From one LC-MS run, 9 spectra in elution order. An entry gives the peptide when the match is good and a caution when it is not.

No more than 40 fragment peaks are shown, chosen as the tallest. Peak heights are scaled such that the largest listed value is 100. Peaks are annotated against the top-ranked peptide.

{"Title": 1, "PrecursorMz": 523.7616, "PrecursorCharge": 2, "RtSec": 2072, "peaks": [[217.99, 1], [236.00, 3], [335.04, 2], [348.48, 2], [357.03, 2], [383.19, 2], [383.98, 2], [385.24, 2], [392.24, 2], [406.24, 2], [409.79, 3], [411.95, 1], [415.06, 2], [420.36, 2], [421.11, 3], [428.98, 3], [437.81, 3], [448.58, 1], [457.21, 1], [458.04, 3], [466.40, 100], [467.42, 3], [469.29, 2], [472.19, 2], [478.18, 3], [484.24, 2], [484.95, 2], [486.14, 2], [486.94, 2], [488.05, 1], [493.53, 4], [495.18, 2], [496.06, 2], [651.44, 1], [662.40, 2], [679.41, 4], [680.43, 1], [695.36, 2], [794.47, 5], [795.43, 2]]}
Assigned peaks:
236.00 → y2
335.04 → y3
409.79 → y7++
466.40 → y8++
695.36 → b6-NH3
794.47 → b7-NH3
795.43 → b7-NH3 M+1
Best hit: DIRRGNVC[Carbamidomethyl]G
Match probability: 0.98
Theoretical neutral mass: 1045.5087 Da | Mass error: -0.1 ppm | Bonds covered: 4 of 8 | Order taken from the database: R3-N6, C8-G9

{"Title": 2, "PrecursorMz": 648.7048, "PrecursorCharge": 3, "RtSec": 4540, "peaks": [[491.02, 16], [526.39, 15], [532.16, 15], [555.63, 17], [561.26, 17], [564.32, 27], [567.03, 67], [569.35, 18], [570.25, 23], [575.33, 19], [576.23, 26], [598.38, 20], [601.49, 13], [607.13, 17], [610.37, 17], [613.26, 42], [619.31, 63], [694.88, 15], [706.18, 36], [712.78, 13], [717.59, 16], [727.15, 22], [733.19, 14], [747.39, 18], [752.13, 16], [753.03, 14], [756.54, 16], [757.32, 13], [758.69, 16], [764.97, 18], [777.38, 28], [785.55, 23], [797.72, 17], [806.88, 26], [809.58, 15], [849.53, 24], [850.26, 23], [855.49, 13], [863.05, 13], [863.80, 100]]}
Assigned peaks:
567.03 → y9++
706.18 → b11++
756.54 → b12++
806.88 → b13++
863.80 → b14++
619.31 → b15+++
Best hit: DKLRSLVRKWQTTIEA
Match probability: 0.80

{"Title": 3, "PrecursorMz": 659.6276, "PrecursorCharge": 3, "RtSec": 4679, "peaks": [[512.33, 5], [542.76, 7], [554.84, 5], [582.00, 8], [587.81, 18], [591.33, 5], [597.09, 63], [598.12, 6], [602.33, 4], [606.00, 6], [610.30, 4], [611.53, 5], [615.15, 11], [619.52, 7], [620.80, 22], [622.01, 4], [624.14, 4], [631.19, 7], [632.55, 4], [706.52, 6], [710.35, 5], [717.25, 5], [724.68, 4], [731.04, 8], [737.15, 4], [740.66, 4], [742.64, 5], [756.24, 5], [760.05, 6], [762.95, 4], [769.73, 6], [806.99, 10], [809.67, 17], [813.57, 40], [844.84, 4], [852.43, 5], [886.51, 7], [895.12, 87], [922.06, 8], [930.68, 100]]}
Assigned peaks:
813.57 → b13++
895.12 → b14++
597.09 → b14+++
930.68 → b15++
620.80 → b15+++
Best hit: DEMMRFKAVENC[Carbamidomethyl]NYAV
Match probability: 0.90
Theoretical neutral mass: 1975.8590 Da | Mass error: +1.0 ppm | Bonds covered: 3 of 15 | Order taken from the database: D1-N13

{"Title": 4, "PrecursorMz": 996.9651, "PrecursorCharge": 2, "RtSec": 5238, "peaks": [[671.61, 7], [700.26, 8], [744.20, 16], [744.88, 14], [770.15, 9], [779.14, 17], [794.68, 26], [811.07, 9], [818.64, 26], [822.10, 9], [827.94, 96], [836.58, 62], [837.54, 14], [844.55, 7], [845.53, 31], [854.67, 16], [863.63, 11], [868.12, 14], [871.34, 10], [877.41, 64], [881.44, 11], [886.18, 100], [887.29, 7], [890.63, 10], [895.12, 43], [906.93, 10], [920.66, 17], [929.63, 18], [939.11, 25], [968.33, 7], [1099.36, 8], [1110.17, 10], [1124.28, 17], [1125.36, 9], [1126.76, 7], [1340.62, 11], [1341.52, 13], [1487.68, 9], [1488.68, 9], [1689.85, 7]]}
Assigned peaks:
1126.76 → y10
811.07 → y14++
854.67 → y15++
770.15 → b7
968.33 → b9
1340.62 → b12
1487.68 → b13
895.12 → b16++
836.58 → b15-H2O++
845.53 → b15++ or y15-H2O++
1488.68 → b13 M+1
Best hit: DVASPYHPTNEEFTTVSV
Match probability: 0.99
Theoretical neutral mass: 1991.9113 Da | Mass error: +2.2 ppm | Bonds covered: 8 of 17 | Order taken from the database: D1-A3, P5-H7, N10-E12, T14-V16, S17-V18

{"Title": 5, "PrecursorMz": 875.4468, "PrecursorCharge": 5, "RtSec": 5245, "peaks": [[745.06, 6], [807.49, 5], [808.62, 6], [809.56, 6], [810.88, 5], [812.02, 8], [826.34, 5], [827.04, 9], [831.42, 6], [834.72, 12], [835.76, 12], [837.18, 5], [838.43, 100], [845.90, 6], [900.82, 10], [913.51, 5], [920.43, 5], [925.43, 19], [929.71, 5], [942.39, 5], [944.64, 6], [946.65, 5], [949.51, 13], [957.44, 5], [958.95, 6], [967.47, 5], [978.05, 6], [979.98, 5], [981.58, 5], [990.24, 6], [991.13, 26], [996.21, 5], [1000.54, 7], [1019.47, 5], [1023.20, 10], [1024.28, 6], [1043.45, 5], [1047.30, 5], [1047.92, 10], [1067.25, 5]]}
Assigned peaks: nothing assigned
Best hit: none found

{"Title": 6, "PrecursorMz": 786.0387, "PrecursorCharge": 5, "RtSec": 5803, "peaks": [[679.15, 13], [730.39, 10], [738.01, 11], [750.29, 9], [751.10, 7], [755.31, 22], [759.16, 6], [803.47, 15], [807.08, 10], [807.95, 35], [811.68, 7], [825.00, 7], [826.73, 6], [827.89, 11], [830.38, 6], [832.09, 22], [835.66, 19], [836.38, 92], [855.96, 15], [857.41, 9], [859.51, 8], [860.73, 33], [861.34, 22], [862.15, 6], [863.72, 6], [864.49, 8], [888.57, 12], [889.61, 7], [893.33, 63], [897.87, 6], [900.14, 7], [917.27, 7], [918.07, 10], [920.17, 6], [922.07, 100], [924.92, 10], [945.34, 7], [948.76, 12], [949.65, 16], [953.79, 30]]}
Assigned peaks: nothing assigned
Best hit: not identified

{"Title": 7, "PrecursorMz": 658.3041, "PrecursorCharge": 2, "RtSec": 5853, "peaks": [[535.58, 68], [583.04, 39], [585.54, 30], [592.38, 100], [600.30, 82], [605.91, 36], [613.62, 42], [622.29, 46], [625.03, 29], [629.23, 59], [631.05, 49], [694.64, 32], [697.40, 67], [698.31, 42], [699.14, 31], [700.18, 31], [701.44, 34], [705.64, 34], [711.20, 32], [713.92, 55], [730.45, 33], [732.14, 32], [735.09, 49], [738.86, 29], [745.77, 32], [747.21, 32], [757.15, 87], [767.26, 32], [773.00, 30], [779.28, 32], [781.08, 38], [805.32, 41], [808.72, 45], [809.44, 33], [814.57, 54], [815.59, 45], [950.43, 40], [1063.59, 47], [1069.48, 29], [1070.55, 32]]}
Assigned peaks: nothing assigned
Best hit: none found

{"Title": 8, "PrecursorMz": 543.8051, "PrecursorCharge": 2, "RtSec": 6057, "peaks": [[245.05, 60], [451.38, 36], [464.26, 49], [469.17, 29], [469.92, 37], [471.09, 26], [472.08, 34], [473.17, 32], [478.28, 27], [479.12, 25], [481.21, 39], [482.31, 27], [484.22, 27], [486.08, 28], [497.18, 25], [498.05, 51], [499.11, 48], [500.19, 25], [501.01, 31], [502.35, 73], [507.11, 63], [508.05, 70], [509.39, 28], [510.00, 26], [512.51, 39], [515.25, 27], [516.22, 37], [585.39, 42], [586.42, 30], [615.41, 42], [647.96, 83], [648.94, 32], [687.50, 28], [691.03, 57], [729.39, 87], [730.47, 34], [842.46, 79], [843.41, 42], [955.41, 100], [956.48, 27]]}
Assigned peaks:
502.35 → y4
615.41 → y5
729.39 → y6
842.46 → y7
472.08 → b4
585.39 → b5
955.41 → b8
478.28 → b8++
484.22 → y4-H2O
245.05 → b2 or y2
730.47 → y6 M+1
843.41 → y7 M+1
956.48 → b8 M+1
Best hit: DEINLKELL
Match probability: 0.90
Theoretical neutral mass: 1085.5968 Da | Mass error: -1.1 ppm | Bonds covered: 5 of 8 | Order taken from the database: D1-E2, K6-L8

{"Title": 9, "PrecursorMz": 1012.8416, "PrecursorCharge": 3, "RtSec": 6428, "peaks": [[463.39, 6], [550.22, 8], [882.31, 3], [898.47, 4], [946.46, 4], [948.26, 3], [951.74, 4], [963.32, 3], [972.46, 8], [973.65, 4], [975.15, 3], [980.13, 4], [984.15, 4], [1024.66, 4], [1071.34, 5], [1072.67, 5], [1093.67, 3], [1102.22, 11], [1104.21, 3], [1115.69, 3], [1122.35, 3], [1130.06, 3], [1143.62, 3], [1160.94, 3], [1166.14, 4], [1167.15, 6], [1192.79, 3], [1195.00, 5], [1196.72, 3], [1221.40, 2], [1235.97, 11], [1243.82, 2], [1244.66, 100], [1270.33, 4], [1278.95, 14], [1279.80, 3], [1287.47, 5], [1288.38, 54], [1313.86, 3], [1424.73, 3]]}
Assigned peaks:
463.39 → y4
550.22 → y5
972.46 → y9
1024.66 → b9
1196.72 → b11
1166.14 → b23++
1235.97 → b25-NH3++
1278.95 → b26-H2O++
973.65 → y9 M+1
Best hit: DWVIRAGIITAVENGGANGAVHEGVSPEAF
Match probability: 0.90
Theoretical neutral mass: 3035.5101 Da | Mass error: -2.3 ppm | Bonds covered: 6 of 29 | Order taken from the database: D1-I9, T10-A11, V12-V21, H22-E23, G24-V25, P27-F30

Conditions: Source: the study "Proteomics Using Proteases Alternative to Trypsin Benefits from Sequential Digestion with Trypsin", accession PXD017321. Sample organism: Schizosaccharomyces pombe OY26. Cells lysed in RIPA with protease inhibitors, short in-gel run on 4-12% Bis-Tris gel, reduction/alkylation, in-gel digestion (AspN or GluC, 16 h), C18 StageTip desalting; nanoLC C18 110 min gradient, Orbitrap Elite, top-20 CID in ion trap. Experimental condition: strain: oy26; material: whole cell lysate; extract: in-gel digest with AspN. Digestion protease: Asp-N. Fragmentation was carried out by CID, with LTQ Orbitrap Elite as the instrument. Fragments were measured at unit resolution, so match them within 0.5 m/z.